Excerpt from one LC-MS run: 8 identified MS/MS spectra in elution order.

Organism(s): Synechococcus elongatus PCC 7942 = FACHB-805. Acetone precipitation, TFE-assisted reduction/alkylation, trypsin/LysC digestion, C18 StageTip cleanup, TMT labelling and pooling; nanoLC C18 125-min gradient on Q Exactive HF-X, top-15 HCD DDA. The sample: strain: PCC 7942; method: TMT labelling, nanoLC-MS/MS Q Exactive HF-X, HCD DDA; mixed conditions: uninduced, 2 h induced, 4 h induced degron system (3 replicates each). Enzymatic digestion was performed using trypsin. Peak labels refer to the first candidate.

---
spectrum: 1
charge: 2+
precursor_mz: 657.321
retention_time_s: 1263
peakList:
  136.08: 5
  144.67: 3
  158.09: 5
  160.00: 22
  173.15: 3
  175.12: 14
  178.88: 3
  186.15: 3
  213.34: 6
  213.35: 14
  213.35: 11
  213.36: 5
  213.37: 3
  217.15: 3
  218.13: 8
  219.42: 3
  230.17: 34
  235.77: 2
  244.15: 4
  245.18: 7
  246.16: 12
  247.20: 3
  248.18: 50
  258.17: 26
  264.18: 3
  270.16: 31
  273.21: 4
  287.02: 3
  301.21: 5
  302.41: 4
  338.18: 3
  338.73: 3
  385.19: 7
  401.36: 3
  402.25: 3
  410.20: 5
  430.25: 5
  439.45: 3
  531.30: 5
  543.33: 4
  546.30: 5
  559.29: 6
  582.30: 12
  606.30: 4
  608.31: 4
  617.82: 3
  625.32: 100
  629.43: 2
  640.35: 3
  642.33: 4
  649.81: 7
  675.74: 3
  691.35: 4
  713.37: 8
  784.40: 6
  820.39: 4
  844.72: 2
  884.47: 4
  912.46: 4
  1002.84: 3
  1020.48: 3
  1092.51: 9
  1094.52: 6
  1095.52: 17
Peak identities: 175.12 -> y1; 338.18 -> y2; 608.31 -> y5; 301.21 -> b1; 430.25 -> b2; 559.29 -> b3; 158.09 -> y1-NH3; 691.35 -> y6-CH4SO; 820.39 -> y7-CH4SO; 642.33 -> b4-CH4SO; 713.37 -> b5-CH4SO; 784.40 -> b6-CH4SO; 912.46 -> b7-CH4SO; 273.21 -> a1; 402.25 -> a2; 531.30 -> a3; 625.32 -> parent-CH4SO++; 136.08 -> immonium Y; 230.17 -> tag ion
Possible identities:
* (tmt)-AEEM(ox)AAQYR - 90%
Modifications: a TMT 6/10/11-plex tag on the N-terminus and oxidation on M4 | Precursor neutral mass: 1312.627 Da

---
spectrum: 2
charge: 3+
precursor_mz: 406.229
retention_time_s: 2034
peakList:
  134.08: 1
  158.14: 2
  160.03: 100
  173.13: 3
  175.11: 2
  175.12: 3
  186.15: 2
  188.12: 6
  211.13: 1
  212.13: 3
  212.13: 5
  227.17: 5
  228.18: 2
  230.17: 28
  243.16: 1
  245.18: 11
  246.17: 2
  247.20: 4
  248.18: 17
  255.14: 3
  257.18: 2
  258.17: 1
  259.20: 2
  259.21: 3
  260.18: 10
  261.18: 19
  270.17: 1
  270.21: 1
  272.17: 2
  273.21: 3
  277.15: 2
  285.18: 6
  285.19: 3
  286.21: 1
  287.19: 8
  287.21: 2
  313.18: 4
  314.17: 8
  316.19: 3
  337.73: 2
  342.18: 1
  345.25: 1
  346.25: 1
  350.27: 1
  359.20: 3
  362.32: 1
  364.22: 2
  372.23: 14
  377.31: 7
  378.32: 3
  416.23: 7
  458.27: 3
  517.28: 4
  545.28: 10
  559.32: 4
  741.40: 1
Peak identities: 175.12 -> y1; 272.17 -> y2; 359.20 -> y3; 458.27 -> y4; 559.32 -> y5; 416.23 -> b2; 545.28 -> b3; 255.14 -> y2-NH3; 342.18 -> y3-NH3; 741.40 -> b5-H2O; 273.21 -> a1; 517.28 -> a3; 230.17 -> tag ion
Possible identities:
* (tmt)-ADEITVSPR - 90%
Modifications: a TMT 6/10/11-plex tag on the N-terminus | Precursor neutral mass: 1215.665 Da

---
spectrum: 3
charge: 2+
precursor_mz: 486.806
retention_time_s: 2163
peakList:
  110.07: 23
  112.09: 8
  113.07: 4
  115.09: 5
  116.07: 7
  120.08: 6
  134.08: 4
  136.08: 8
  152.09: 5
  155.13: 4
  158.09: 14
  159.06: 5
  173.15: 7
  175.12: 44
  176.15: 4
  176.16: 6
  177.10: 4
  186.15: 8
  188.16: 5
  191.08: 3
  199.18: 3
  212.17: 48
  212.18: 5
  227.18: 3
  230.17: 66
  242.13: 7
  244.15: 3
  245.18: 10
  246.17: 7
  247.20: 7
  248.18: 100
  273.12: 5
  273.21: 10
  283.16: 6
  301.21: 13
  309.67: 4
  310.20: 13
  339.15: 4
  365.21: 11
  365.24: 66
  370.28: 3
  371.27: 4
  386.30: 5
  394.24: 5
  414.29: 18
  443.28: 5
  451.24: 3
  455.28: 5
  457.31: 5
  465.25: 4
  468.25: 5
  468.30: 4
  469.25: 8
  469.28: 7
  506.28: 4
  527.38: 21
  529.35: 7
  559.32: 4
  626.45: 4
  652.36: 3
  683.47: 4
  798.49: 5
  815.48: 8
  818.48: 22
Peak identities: 175.12 -> y1; 559.32 -> y5; 301.21 -> b1; 414.29 -> b2; 527.38 -> b3; 626.45 -> b4; 683.47 -> b5; 798.49 -> b6; 158.09 -> y1-NH3; 273.12 -> y2-NH3; 273.21 -> a1; 386.30 -> a2; 112.09 -> immonium R-NH3; 230.17 -> tag ion
Possible identities:
* (tmt)-AILVGDR - 99%
Modifications: a TMT 6/10/11-plex tag on the N-terminus | Precursor neutral mass: 971.597 Da

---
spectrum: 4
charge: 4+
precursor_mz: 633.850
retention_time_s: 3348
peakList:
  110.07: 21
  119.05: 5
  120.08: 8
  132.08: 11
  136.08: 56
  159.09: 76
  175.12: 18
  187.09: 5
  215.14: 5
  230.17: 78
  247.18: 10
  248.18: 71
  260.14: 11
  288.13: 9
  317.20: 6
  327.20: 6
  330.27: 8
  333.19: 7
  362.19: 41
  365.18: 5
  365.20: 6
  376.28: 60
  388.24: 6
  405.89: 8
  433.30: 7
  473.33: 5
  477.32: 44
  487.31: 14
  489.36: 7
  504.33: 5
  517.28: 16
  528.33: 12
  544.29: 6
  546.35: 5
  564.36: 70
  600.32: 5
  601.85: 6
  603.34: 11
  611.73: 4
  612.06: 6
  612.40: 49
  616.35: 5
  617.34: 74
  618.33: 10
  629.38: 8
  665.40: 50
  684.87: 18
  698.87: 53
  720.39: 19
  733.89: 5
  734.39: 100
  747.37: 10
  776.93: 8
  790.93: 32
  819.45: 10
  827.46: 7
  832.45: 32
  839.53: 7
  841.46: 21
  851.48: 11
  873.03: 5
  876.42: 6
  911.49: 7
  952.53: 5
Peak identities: 376.28 -> y1; 477.32 -> y2; 564.36 -> y3; 665.40 -> y4; 851.48 -> y5; 952.53 -> y6; 317.20 -> b1; 388.24 -> b2; 517.28 -> b3; 618.33 -> b4; 747.37 -> b5; 876.42 -> b6; 617.34 -> b7++; 698.87 -> b8++; 734.39 -> b9++; 790.93 -> b10++; 841.46 -> b11++; 546.35 -> y3-H2O; 600.32 -> b4-H2O; 832.45 -> b11-H2O++; 215.14 -> internal IT; 260.14 -> internal TW-CO; 288.13 -> internal TW; 487.31 -> internal EK(tmt); 616.35 -> internal EEK(tmt); 136.08 -> immonium Y; 159.09 -> immonium W; 230.17 -> tag ion
Possible identities:
* (tmt)-SAETEEK(tmt)YAITWTSTK(tmt) - 99%
Modifications: a TMT 6/10/11-plex tag on the N-terminus, a TMT 6/10/11-plex tag on K7 and a TMT 6/10/11-plex tag on K16 | Precursor neutral mass: 2531.371 Da

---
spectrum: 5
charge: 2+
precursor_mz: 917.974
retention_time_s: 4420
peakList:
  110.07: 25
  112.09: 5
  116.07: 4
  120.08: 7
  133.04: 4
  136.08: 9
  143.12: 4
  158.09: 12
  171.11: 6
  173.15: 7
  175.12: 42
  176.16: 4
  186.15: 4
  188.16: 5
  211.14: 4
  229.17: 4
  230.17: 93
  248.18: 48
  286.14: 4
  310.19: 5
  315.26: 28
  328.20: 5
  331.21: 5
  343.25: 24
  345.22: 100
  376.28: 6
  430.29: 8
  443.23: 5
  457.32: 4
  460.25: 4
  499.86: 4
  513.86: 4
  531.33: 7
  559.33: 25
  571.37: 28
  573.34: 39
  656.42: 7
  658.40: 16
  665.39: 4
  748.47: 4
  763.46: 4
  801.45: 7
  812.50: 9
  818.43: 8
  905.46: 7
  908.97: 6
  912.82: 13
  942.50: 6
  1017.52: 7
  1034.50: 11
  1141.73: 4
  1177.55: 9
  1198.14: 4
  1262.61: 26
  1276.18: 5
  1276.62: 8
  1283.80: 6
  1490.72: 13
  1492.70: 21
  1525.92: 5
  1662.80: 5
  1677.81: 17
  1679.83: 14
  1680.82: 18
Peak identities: 175.12 -> y1; 345.22 -> y3; 460.25 -> y4; 573.34 -> y5; 801.45 -> y7; 1017.52 -> y9; 1177.55 -> y10; 1276.62 -> y11; 1492.70 -> y13; 343.25 -> b1; 430.29 -> b2; 559.33 -> b3; 658.40 -> b4; 818.43 -> b5; 905.46 -> b6; 1034.50 -> b7; 1262.61 -> b9; 1490.72 -> b11; 158.09 -> y1-NH3; 328.20 -> y3-NH3; 443.23 -> y4-NH3; 315.26 -> a1; 531.33 -> a3; 908.97 -> parent-H2O++; 143.12 -> internal GL-CO; 171.11 -> internal GL; 286.14 -> internal IDG; 112.09 -> immonium R-NH3; 133.04 -> immonium C(cam); 230.17 -> tag ion
Possible identities:
* (tmt)-ISEVC(cam)SELDIDGLR - 99%
Modifications: a TMT 6/10/11-plex tag on the N-terminus and carbamidomethylation on C5 | Precursor neutral mass: 1833.933 Da
Looks chimeric with: (tmt)-GK(tmt)VIGIDLGTTNSC(cam)VAVLEGGK(tmt)PIIVTNR (4+), giving 812.50 -> y7; 1141.73 -> b7; 1283.80 -> y10; 1525.92 -> y12

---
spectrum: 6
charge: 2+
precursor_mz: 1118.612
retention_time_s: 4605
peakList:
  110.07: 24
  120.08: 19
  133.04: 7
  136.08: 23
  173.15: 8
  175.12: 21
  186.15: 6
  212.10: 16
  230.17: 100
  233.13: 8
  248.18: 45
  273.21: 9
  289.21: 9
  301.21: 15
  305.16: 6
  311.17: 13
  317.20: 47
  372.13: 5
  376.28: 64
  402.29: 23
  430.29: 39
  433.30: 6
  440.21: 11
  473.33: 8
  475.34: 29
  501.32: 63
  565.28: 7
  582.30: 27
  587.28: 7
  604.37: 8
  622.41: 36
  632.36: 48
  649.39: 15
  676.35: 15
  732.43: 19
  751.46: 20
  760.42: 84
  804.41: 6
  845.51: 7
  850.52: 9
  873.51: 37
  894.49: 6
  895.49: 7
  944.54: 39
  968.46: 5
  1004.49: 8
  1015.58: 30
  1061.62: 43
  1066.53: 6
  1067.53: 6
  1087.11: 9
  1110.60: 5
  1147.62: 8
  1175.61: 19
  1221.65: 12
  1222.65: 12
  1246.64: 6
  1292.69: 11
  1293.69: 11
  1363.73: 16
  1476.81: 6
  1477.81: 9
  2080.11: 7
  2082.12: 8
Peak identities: 376.28 -> y1; 475.34 -> y2; 622.41 -> y3; 751.46 -> y4; 850.52 -> y5; 1061.62 -> y7; 1221.65 -> y8; 1292.69 -> y9; 1363.73 -> y10; 1476.81 -> y11; 317.20 -> b1; 430.29 -> b2; 501.32 -> b3; 632.36 -> b4; 760.42 -> b5; 873.51 -> b6; 944.54 -> b7; 1015.58 -> b8; 1175.61 -> b9; 289.21 -> a1; 402.29 -> a2; 473.33 -> a3; 604.37 -> a4; 732.43 -> a5; 845.51 -> a6; 1147.62 -> a9; 212.10 -> internal PN; 311.17 -> internal PNV; 372.13 -> internal C(cam)PN; 440.21 -> internal PNVE; 587.28 -> internal PNVEF; 120.08 -> immonium F; 133.04 -> immonium C(cam); 230.17 -> tag ion; 1222.65 -> y8 13C; 1293.69 -> y9 13C; 1477.81 -> y11 13C
Possible identities:
* (tmt)-SIAMQIAAC(cam)PNVEFVK(tmt) - 99%
Modifications: a TMT 6/10/11-plex tag on the N-terminus, carbamidomethylation on C9 and a TMT 6/10/11-plex tag on K16 | Precursor neutral mass: 2235.209 Da

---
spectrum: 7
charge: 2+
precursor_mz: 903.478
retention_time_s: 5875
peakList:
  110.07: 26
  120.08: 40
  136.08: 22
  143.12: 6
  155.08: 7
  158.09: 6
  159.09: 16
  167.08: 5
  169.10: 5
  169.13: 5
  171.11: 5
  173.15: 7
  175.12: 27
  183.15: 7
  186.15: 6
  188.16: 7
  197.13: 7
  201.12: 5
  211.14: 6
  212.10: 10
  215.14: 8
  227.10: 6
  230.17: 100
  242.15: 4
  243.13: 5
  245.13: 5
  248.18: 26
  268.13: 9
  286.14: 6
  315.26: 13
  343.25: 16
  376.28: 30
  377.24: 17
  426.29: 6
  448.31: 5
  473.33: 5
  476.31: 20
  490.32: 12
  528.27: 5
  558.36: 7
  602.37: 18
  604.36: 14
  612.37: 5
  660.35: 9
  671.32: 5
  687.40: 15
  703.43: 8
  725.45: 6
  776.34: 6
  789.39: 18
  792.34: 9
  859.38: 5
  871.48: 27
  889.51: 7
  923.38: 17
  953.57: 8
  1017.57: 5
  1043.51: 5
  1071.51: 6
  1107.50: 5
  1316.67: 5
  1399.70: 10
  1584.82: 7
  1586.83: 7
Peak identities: 175.12 -> y1; 660.35 -> y5; 789.39 -> y6; 1316.67 -> y10; 343.25 -> b1; 1017.57 -> b6; 158.09 -> y1-NH3; 1399.70 -> y11-CH4SO; 426.29 -> b2-CH4SO; 612.37 -> b3-CH4SO; 725.45 -> b4-CH4SO; 953.57 -> b6-CH4SO; 315.26 -> a1; 871.48 -> parent-CH4SO++; 159.09 -> immonium W; 230.17 -> tag ion
Possible identities:
* (tmt)-LM(ox)WLIDEWGIER - 90%
Modifications: a TMT 6/10/11-plex tag on the N-terminus and oxidation on M2 | Precursor neutral mass: 1804.941 Da

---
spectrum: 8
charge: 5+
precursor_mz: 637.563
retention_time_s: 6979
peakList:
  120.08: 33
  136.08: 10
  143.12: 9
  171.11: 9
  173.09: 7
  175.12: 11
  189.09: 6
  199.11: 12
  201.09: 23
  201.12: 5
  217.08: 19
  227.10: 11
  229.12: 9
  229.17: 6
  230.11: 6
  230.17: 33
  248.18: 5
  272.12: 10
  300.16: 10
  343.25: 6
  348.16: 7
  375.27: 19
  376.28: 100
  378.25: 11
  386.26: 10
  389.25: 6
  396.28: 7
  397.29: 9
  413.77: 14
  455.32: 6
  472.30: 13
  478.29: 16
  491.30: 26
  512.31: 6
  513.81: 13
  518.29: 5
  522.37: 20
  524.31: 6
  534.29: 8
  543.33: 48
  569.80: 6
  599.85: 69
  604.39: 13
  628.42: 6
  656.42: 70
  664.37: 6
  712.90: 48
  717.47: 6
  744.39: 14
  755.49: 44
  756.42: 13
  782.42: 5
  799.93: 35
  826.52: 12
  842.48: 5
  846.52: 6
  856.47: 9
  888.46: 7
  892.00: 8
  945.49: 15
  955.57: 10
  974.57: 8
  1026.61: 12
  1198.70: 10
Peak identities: 175.12 -> y1; 389.25 -> y3; 518.29 -> y4; 744.39 -> y6; 1198.70 -> y8; 599.85 -> y8++; 664.37 -> y9++; 712.90 -> y10++; 756.42 -> y11++; 799.93 -> y12++; 856.47 -> y13++; 892.00 -> y14++; 343.25 -> b1; 472.30 -> b2; 543.33 -> b3; 656.42 -> b4; 755.49 -> b5; 826.52 -> b6; 955.57 -> b7; 1026.61 -> b8; 628.42 -> a4; 143.12 -> internal VA-CO; 171.11 -> internal VA; 173.09 -> internal EA-CO; 199.11 -> internal PE-CO; 201.09 -> internal EA; 201.12 -> internal IS; 227.10 -> internal PE; 229.12 -> internal VE; 272.12 -> internal AEA; 300.16 -> internal VAE; 348.16 -> internal EFA; 455.32 -> internal PK(tmt); 120.08 -> immonium F; 230.17 -> tag ion
Possible identities:
* (tmt)-IEALVAEAVEFAISSPEPK(tmt)PEELTR - 90%
Modifications: a TMT 6/10/11-plex tag on the N-terminus and a TMT 6/10/11-plex tag on K19 | Precursor neutral mass: 3182.779 Da